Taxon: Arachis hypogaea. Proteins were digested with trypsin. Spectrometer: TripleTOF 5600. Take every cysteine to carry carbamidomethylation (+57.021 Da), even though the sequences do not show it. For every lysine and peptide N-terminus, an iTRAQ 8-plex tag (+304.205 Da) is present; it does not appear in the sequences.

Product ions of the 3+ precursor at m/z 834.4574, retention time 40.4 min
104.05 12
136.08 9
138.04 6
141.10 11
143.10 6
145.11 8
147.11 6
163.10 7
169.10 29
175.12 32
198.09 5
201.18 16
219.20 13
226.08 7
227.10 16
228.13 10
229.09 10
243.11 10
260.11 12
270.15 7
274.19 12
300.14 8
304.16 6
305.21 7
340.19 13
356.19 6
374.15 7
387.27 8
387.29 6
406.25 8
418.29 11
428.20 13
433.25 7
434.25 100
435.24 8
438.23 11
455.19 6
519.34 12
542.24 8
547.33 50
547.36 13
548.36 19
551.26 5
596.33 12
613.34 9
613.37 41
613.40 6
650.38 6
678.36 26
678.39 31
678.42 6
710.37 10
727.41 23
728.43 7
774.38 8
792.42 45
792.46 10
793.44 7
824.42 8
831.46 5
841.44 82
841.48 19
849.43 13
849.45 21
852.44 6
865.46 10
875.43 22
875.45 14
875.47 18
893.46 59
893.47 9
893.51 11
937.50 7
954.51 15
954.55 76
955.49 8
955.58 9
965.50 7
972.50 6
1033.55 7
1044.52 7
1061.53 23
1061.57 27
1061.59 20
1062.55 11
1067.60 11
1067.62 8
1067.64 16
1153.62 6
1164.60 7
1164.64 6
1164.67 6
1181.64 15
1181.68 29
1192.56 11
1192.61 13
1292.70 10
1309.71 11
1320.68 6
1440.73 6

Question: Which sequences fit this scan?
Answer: EIMNTPAMQNLINNPEIVR
Certainty: confident

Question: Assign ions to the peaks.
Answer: imm(M) 104.05 | y1 175.12 | internal PE 227.10 | internal NL 228.13 | internal NN 229.09 | internal TPA 270.15 | y2 274.19 | internal PEI 340.19 | y3 387.27 | internal PAMQ 428.20 | b1 434.25 | internal NNPE 455.19 | a2 519.34 | internal PAMQN 542.24 | b2 547.33 | y5-NH3 596.33 | y5 613.37 | a3 650.38 | b3 678.39 | y6-NH3 710.37 | y6 727.41 | b4 792.42 | y7-NH3 824.42 | y7 841.44 | b5-H2O 875.47 | b5 893.47 | y8-NH3 937.50 | y8 954.55 | b6-H2O 972.50 | b7-NH3 1044.52 | b7 1061.57 | y9 1067.62 | a8 1164.60 | y10-NH3 1164.64 | y10 1181.68 | b8 1192.61 | y11-NH3 1292.70 | y11 1309.71 | b9 1320.68

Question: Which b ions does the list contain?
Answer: b1, b2, b3, b4, b5, b7, b8 and b9.

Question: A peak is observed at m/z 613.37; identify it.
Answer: m/z 613.37 is y5: the last 5 residues (PEIVR), charge 1+.